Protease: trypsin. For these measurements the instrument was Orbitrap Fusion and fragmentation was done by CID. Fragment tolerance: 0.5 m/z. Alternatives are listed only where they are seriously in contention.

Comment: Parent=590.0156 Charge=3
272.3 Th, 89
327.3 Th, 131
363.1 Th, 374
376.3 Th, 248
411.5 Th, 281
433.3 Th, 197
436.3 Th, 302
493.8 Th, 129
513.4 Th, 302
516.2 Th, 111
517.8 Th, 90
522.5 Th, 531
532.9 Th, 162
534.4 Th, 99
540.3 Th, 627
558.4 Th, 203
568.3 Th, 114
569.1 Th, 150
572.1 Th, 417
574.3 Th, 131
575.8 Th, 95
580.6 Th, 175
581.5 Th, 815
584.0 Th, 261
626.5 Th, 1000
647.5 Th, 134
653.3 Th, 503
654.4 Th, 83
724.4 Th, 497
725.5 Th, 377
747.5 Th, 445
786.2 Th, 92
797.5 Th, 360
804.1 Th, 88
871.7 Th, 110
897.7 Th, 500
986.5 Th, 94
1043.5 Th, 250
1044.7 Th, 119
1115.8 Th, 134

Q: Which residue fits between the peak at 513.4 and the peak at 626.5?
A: The gap comes to 113.1. The residue that fits is leucine or isoleucine (L/I), residue mass 113.1.

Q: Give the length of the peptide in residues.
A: A total of 14 residues.

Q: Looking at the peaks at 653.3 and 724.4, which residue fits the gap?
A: The spacing of 71.1 matches alanine (A), whose residue mass is 71.0.

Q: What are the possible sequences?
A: {"[TMT6plex]-LAVLVGDFALEHVR": "99%"}

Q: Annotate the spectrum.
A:
* 327.3 = y5 2+
* 436.3 = y7 2+
* 493.8 = y8 2+
* 513.4 = b3
* 522.5 = y9 2+
* 540.3 = y4
* 558.4 = b9 2+
* 572.1 = y10 2+
* 626.5 = b4
* 653.3 = y5
* 654.4 = y5 isotope
* 724.4 = y6
* 797.5 = b13 2+
* 986.5 = y8
* 1043.5 = y9
* 1115.8 = b9

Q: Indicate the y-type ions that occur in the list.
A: y4, y5, y6, y7, y8, y9 and y10.